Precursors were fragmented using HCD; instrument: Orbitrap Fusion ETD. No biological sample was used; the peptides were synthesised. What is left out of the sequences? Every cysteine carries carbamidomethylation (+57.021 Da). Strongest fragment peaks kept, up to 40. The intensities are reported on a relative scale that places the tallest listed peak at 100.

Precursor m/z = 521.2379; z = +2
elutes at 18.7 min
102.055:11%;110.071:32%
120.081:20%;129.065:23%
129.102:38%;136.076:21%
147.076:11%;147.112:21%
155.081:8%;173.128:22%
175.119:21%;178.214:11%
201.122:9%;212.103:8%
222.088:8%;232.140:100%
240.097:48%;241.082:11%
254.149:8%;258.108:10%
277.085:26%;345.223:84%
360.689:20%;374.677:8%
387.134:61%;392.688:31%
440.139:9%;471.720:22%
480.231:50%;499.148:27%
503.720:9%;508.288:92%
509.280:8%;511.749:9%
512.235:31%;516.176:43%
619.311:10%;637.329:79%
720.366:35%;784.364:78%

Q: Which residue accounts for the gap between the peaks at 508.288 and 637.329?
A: The peaks are 129.041 apart, matching glutamate (E) with residue mass 129.043.

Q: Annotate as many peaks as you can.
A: 175.119 y1 | 232.140 y2 | 345.223 y3 | 508.288 y4 | 637.329 y5 | 784.364 y6 | 392.688 y6 2+ | 258.108 b2 | 720.366 y6-CH4SO | 360.689 y6-CH4SO 2+ | 240.097 b2-H2O | 241.082 b2-NH3 | 387.134 b3-H2O | 516.176 b4-H2O | 102.055 a1 | 512.235 precursor-H2O 2+ | 277.085 int M[Oxidation]E | 136.076 immonium Y

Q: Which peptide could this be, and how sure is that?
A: EQM[Oxidation]EYLGR
Probability: 99%